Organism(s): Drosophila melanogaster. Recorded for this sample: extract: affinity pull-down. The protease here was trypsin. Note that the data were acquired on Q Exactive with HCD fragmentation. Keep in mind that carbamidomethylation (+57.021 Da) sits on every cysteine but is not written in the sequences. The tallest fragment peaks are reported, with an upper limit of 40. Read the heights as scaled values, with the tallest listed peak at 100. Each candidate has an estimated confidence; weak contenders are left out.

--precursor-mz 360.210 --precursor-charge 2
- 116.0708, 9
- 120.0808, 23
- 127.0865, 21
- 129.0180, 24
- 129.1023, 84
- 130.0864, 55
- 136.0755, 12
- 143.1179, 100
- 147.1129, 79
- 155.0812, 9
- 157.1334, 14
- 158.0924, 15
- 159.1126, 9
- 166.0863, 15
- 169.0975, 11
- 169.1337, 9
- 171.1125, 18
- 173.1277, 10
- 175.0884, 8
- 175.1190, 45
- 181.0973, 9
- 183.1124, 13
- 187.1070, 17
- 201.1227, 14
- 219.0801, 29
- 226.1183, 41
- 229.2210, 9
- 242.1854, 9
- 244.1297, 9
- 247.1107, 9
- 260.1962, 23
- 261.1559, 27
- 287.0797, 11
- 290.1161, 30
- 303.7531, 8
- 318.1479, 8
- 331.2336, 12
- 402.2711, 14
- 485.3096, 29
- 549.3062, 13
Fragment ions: 147.1129 -> y1 +K, 260.1962 -> y2 +I, 331.2336 -> y3 +A, 402.2711 -> y4 +A, 549.3062 -> y5 +M[+15.9949], 171.1125 -> b2 +AV, 318.1479 -> b3 +M[+15.9949], 129.1023 -> y1-H2O, 130.0864 -> y1-NH3, 242.1854 -> y2-H2O, 485.3096 -> y5-CH4SO, 143.1179 -> a2, 290.1161 -> int(M[+15.9949]AA)
Potential peptides:
  AVM[+15.9949]AAIK (99%)
Modified residues: oxidation on M3
Molecular formula: C31H58N8O9S
Protein match: Isoleucine--tRNA ligase, cytoplasmic (IleRS, Q8MSW0)
Position in protein: 925-931
Protein's organism: Drosophila melanogaster
Measured neutral mass: 718.405 Da
Stretches of unproven order: A1-V2